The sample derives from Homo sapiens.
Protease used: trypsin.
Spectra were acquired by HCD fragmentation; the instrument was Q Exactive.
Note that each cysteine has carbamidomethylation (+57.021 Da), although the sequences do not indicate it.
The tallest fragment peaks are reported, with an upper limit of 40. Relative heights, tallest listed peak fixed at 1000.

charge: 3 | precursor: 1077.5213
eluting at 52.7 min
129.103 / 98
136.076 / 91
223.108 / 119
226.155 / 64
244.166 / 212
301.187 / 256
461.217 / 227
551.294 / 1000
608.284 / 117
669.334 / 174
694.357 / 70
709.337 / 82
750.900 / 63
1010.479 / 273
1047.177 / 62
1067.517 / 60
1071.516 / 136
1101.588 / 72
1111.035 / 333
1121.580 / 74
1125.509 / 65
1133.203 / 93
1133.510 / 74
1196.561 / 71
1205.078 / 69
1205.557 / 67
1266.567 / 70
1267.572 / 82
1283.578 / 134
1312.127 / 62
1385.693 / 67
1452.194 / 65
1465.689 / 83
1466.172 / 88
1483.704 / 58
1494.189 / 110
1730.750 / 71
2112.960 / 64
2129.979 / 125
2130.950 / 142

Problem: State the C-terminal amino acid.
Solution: Lysine, K.

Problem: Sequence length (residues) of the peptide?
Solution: Peptide length = 29 residues.

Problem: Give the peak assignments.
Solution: 129.103 [y1-H2O], 136.076 [Imm-Y], 226.155 [y2-H2O], 244.166 [y2], 301.187 [y3], 461.217 [y4], 551.294 [b9²⁺], 608.284 [y5], 694.357 [b12²⁺], 709.337 [y6], 750.900 [b13²⁺], 1010.479 [y9], 1071.516 [parent-H2O³⁺], 1101.588 [b9], 1111.035 [b20²⁺], 1125.509 [y10], 1196.561 [y11], 1205.078 [b22²⁺], 1266.567 [y12-NH3], 1267.572 [y12-NH3+i], 1283.578 [y12], 1312.127 [b24²⁺], 1385.693 [b25²⁺], 1465.689 [b26²⁺], 1483.704 [y14], 1494.189 [b27²⁺], 1730.750 [y16], 2112.960 [y20-NH3], 2129.979 [y20]

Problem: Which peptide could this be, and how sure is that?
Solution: RYRLPSNVDQSALSCSLSADGMLTFCGPK, probability 99%

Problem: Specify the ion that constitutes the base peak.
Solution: The peak at m/z 551.294 is assigned to b9²⁺, which represents the first 9 residues (RYRLPSNVD), charge 2+.

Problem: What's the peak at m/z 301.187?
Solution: It is y3 at m/z 301.187: the last 3 residues (GPK), charge 1+.

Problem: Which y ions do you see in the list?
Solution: y2, y3, y4, y5, y6, y9, y10, y11, y12, y14, y16 and y20.